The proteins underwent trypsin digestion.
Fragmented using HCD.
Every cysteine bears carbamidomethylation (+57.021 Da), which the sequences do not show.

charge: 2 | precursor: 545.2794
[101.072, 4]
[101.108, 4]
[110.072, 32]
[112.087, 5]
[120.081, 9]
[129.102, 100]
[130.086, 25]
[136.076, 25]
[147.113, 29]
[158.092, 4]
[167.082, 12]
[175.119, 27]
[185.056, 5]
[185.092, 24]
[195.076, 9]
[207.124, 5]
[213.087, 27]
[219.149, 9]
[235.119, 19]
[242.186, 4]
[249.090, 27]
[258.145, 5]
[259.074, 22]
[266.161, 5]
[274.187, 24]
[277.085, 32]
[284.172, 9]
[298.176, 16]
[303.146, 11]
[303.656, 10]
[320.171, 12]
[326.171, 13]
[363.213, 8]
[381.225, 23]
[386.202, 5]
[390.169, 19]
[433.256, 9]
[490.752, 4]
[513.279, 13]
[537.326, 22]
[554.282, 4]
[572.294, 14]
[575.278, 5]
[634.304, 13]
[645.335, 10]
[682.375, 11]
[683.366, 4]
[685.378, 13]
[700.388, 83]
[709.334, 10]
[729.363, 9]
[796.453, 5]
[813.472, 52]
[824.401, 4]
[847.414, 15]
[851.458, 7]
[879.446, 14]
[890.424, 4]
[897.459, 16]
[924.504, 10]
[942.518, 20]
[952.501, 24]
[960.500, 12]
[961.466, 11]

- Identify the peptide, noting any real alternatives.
  #1 M[+15.9949]EIYRPHK: 99%

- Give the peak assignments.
  imm(K) 101.108 | imm(H) 110.072 | imm(R-NH3) 112.087 | y1-H2O 129.102 | y1-NH3 130.086 | imm(Y) 136.076 | y1 147.113 | internal PH-CO 207.124 | b2-CH4SO 213.087 | internal PH 235.119 | a2 249.090 | b2-H2O 259.074 | y2-H2O 266.161 | b2 277.085 | y2 284.172 | internal YR 320.171 | b3-CH4SO 326.171 | y3-H2O 363.213 | y3 381.225 | b3 390.169 | internal IYR 433.256 | p-CH4SO++ 513.279 | y4 537.326 | internal YRPH 554.282 | b5-CH4SO 645.335 | y5-NH3 683.366 | y5 700.388 | b5 709.334 | y6-NH3 796.453 | y6 813.472 | b7-CH4SO 879.446 | y7-H2O 924.504 | y7 942.518

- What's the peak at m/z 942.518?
  The ion y7 gives the peak at m/z 942.518; it corresponds to the last 7 residues (EIYRPHK), charge 1+.

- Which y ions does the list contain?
  y1, y2, y3, y4, y5, y6 and y7.

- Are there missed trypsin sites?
  No missed sites.

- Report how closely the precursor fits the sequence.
  m/z (calc) = 545.2791; error = +0.5 ppm.